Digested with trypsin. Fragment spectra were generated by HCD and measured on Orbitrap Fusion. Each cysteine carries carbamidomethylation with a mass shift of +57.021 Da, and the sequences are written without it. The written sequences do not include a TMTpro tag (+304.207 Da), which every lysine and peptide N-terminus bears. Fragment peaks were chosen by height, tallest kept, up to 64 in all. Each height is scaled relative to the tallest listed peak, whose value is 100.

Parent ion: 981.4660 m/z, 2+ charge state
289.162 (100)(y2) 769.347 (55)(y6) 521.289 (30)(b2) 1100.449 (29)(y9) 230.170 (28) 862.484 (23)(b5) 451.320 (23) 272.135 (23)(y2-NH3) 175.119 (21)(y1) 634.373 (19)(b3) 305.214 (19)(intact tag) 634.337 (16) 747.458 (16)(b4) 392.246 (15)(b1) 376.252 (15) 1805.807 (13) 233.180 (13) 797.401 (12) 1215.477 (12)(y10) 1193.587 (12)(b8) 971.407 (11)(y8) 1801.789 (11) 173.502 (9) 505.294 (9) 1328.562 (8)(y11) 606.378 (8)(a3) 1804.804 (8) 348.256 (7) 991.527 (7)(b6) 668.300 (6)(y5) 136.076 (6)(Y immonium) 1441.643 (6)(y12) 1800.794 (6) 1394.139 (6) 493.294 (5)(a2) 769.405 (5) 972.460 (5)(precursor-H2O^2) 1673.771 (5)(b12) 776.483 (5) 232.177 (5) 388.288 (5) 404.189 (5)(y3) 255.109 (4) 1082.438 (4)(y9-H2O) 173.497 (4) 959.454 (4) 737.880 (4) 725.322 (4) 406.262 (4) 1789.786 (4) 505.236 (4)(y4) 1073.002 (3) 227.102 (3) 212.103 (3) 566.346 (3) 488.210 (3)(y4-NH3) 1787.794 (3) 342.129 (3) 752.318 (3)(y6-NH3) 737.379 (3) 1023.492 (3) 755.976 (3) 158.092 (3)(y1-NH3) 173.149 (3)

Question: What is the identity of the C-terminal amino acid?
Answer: The residue is arginine (R).

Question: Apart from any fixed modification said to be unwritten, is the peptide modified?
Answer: No modification to report.

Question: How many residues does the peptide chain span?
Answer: A total of 14 residues.

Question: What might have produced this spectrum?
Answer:
  SEILDESDTYTDNR 99%

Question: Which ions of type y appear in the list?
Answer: y1, y2, y3, y4, y5, y6, y8, y9, y10, y11 and y12.

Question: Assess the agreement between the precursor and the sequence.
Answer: Taking 981.4666 as the calculated m/z, the error equals -0.6 ppm.

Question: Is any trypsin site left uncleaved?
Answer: None present.